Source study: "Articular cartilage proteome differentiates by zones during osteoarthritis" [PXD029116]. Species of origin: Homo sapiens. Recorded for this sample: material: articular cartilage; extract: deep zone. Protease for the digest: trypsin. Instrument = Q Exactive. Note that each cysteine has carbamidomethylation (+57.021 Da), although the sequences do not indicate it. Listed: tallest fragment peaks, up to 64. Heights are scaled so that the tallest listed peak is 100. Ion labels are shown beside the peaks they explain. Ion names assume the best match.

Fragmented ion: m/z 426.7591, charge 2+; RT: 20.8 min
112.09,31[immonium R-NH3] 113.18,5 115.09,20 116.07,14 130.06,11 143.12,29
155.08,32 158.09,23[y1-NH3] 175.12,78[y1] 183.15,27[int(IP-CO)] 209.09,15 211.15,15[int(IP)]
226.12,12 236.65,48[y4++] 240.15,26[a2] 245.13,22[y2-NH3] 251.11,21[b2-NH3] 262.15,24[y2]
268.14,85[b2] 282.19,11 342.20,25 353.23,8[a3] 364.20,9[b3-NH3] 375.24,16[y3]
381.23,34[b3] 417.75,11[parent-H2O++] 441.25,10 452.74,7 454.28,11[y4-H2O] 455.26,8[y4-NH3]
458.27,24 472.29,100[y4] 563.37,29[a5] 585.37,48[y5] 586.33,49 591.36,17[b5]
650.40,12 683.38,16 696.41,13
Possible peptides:
#1 [-17.0265]-QRIPLSR [moderate]
#2 [-17.0265]-QRPILSR [very weak]
The order of two neighbouring residues is in doubt.
Precursor neutral mass: 851.504 Da